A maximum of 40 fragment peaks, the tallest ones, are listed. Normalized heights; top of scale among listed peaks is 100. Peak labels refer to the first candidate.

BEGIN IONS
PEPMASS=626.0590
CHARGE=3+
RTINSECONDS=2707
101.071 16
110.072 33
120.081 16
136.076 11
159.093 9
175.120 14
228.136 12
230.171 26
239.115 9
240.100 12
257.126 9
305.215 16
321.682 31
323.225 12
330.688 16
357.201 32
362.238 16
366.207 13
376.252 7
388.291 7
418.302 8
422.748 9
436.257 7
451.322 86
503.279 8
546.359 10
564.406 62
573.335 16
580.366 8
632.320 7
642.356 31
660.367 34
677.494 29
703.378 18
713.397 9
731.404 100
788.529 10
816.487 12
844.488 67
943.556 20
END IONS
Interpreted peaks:
101.071	immonium Q
228.136	int(VQ)
257.126	int(QQ)
305.215	cleaved tag
362.238	b1+
451.322	y1+
564.406	y2+
573.335	b3+
642.356	b4-H2O+
660.367	b4+
677.494	y3+
713.397	b5-H2O+
731.404	b5+
788.529	y4-NH3+
844.488	b6+
943.556	b7+
Top candidate: (tmtpro)-GPNSALVQQLIK(tmtpro)
Conf.: 99%
Modifications: a TMTpro tag on the N-terminus and a TMTpro tag on K12 | Mass error: +6.0 ppm | Intensity explained: 61% | Cleavages seen: 9 of 11 | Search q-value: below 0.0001 | Source protein: Serine/threonine-protein phosphatase 6 regulatory subunit 3 (Ppp6r3, Q922D4) | Protein's organism: Mus musculus | Neutral mass: 1875.155 Da

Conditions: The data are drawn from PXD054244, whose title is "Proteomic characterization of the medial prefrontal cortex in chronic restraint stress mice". Material from Mus musculus was analysed. Proteolysis: trypsin. Source instrument: Orbitrap Fusion Lumos.